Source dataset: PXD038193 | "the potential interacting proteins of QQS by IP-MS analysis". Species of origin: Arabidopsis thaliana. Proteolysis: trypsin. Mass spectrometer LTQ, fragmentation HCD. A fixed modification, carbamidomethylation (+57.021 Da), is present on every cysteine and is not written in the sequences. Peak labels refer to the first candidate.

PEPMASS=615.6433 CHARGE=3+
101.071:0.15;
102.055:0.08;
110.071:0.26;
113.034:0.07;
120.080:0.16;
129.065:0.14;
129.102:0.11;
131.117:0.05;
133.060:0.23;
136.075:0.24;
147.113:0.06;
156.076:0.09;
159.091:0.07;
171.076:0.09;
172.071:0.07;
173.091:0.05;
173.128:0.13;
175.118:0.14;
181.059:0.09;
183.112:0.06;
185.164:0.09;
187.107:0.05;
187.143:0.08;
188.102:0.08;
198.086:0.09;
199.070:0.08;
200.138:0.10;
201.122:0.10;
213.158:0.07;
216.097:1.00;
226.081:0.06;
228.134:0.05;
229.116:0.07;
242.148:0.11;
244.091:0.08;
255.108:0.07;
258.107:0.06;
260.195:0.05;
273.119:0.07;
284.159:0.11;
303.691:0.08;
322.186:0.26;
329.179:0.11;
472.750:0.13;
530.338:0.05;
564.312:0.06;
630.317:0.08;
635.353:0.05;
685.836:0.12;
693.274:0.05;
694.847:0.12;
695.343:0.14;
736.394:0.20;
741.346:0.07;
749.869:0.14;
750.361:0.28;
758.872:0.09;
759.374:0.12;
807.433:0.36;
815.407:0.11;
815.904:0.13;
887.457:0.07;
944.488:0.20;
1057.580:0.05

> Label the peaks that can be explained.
{"101.07": "immonium Q", "102.06": "immonium E", "110.07": "immonium H", "120.08": "immonium F", "173.09": "int(AT)", "175.12": "y1", "188.10": "a2", "198.09": "b2-H2O", "199.07": "b2-NH3", "200.14": "int(NI-CO)", "201.12": "int(DL-CO)", "216.10": "b2", "228.13": "int(NI)", "229.12": "int(DL)", "242.15": "int(IQ)", "258.11": "int(QE)", "322.19": "y2", "329.18": "b3", "472.75": "y8^2+", "564.31": "y4", "630.32": "y11^2+", "635.35": "y5", "685.84": "y12-H2O^2+", "694.85": "y12^2+", "695.34": "y12^2+ isotope", "736.39": "y6", "749.87": "y13-H2O^2+", "750.36": "y13-NH3^2+", "758.87": "y13^2+", "759.37": "y13^2+ isotope", "807.43": "y7", "815.41": "y14^2+", "815.90": "y14^2+ isotope", "944.49": "y8", "1057.58": "y9"}

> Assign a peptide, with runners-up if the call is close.
* TNIQESDLHATALEFR	high

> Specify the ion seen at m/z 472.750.
Identity of m/z 472.750: y8^2+ - the last 8 residues (HATALEFR), charge 2+.

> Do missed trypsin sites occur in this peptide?
No missed sites.

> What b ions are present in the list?
b2 and b3.